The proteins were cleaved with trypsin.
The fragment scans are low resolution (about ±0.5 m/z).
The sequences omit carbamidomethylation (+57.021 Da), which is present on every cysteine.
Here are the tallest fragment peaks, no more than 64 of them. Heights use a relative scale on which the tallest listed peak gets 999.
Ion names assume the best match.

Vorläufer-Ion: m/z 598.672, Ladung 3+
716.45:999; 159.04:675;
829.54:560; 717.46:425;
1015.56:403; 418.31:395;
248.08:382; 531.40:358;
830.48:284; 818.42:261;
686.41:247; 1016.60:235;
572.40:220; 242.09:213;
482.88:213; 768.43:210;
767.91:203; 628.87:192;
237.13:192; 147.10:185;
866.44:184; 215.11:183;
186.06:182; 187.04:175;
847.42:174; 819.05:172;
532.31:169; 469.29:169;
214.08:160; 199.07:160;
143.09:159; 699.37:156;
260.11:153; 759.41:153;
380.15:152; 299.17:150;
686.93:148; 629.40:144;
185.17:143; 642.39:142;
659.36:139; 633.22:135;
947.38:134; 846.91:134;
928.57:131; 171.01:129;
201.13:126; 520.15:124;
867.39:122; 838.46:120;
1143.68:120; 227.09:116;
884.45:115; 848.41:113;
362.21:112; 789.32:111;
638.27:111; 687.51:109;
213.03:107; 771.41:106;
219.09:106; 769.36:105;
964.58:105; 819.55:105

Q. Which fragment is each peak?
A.
| m/z | ion |
|---|---|
| 147.10 | y1 +K |
| 248.08 | y2 +T |
| 418.31 | y4 +GI |
| 531.40 | y5 +L |
| 659.36 | y6 +Q |
| 716.45 | y7 +G |
| 829.54 | y8 +L |
| 928.57 | y9 +V |
| 1015.56 | y10 +S |
| 1143.68 | y11 +K |
| 572.40 | y11²⁺ |
| 628.87 | y12²⁺ +L |
| 686.41 | y13²⁺ +D |
| 768.43 | y14²⁺ +Y |
| 818.42 | y15²⁺ +T |
| 846.91 | y16²⁺ +G |
| 159.04 | b2 +TG |
| 260.11 | b3 +T |
| 866.44 | b8 |
| 642.39 | y6-NH3 |
| 699.37 | y7-NH3 |
| 242.09 | b3-H2O |
| 532.31 | y5 M+1 |
| 830.48 | y8 M+1 |
| 867.39 | b8 M+1 |
| 1016.60 | y10 M+1 |

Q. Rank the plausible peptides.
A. TGTYDLKSVLGQLGITK
Confidence: very high, 99%

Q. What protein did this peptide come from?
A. Alpha-1-antitrypsin (SERPINA1, P01009), residues 318 to 334.

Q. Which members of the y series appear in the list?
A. y1, y2, y4, y5, y6, y7, y8, y9, y10, y11, y12, y13, y14, y15 and y16.

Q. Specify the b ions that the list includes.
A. b2, b3 and b8.

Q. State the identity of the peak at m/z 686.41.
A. For m/z 686.41, the assignment is y13²⁺: the last 13 residues (DLKSVLGQLGITK), charge 2+.